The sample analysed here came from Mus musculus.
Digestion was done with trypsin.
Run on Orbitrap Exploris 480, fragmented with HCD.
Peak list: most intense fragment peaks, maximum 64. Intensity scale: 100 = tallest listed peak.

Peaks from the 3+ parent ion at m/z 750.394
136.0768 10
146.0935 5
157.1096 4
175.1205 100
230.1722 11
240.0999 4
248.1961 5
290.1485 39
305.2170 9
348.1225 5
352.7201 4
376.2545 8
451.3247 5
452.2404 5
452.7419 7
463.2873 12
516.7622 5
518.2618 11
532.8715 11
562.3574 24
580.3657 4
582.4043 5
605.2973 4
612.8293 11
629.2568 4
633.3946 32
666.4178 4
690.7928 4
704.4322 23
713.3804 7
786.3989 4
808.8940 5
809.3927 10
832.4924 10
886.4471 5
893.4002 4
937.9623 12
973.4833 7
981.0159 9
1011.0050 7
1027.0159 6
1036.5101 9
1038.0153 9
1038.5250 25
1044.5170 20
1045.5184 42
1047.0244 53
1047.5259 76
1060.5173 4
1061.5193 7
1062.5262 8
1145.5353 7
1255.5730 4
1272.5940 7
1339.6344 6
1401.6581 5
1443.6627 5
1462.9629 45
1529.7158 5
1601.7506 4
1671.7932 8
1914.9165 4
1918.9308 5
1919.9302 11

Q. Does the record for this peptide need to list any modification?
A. Yes, list a TMTpro tag on the N-terminus.

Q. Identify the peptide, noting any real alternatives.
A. {"[TMTpro]-ASVAAQQQEETQRVEDR": "99%"}

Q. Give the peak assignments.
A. 175.1205 = y1; 290.1485 = y2; 633.3946 = b4; 562.3574 = b3; 704.4322 = b5; 463.2873 = b2; 518.2618 = y4; 832.4924 = b6; 305.2170 = tag ion; 376.2545 = b1; 1272.5940 = y10-NH3; 886.4471 = y7-NH3; 808.8940 = y13²⁺; 452.2404 = y7²⁺; 516.7622 = y8²⁺; 157.1096 = y1-H2O

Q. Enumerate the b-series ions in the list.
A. b1, b2, b3, b4, b5 and b6.

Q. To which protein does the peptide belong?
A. E3 ubiquitin-protein ligase ZNF598 (Znf598, Q80YR4), residues 349 to 365.